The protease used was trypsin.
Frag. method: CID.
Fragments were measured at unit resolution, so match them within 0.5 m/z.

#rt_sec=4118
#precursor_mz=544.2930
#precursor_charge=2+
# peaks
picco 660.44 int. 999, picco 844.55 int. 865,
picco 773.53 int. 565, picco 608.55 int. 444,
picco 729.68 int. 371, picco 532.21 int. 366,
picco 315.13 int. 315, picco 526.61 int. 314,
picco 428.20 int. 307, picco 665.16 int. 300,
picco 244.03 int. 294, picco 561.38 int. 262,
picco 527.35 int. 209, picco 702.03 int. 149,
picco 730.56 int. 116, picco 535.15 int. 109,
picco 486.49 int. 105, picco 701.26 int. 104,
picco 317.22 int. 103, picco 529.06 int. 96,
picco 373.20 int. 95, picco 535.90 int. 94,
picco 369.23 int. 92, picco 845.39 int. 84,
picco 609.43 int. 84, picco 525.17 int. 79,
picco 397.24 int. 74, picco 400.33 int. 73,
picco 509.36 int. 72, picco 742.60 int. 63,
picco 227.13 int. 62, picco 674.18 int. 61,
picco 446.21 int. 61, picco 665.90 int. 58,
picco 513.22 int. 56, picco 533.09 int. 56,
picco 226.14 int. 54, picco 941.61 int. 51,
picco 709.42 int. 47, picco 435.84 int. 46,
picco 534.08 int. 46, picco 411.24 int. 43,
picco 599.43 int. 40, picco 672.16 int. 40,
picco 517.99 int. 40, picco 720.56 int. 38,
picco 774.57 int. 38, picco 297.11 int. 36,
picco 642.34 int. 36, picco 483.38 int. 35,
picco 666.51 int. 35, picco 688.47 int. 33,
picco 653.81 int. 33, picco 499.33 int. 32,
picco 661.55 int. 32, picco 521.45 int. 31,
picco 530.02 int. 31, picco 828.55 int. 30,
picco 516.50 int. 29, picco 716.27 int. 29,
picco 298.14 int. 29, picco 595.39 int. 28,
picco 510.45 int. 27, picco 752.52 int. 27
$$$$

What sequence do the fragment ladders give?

Since the precursor at m/z 544.2930 has charge 2+, its neutral mass is 1086.571 Da.

From a start of water plus a proton (19.018), the y ions read from the C-terminal end:
y(n) 446.21: +427.19 = residues not identified by this step
y(n) 561.38: +115.17 = D
y(n) 660.44: +99.06 = V
y(n) 773.53: +113.09 = L/I
y(n) 844.55: +71.02 = A
From the last y ion to the intact peptide (MH+): 243.03 = tentatively D + K/Q, or E + N, or G + W, or R + S, order unknown

Here is the b series, read from the N-terminus and starting from a proton (1.007):
b2 244.03: +243.02 = tentatively D + K/Q, or E + N, or G + W, or R + S, order unknown
b3 315.13: +71.10 = A
b4 428.20: +113.07 = L/I
b5 527.35: +99.15 = V
b6 642.34: +114.99 = D
b7 828.55: +186.21 = W
b8 941.61: +113.06 = L/I
Gap from the last b ion to MH+ - H2O: 127.96 = K/Q

The steps fix [243.02 Da]ALVDWL(K/Q), where a mass stands for residues that they leave open. L = Leu or Ile.

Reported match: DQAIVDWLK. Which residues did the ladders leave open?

243.02 = DQ (calculated 243.086)
Peptide mass: 1086.571 Da (calculated).

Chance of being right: 99%
Peak labels:
| m/z | ion |
|---|---|
| 226.14 | b2-H2O |
| 227.13 | b2-NH3 |
| 244.03 | b2 |
| 297.11 | b3-H2O |
| 315.13 | b3 |
| 411.24 | b4-NH3 |
| 428.20 | b4 |
| 446.21 | y3 |
| 499.33 | a5 |
| 509.36 | b5-H2O |
| 527.35 | b5 |
| 535.15 | precursor-H2O²⁺ |
| 561.38 | y4 |
| 642.34 | b6 |
| 660.44 | y5 |
| 661.55 | y5+i |
| 773.53 | y6 |
| 774.57 | y6+i |
| 828.55 | b7 |
| 844.55 | y7 |
| 845.39 | y7+i |
| 941.61 | b8 |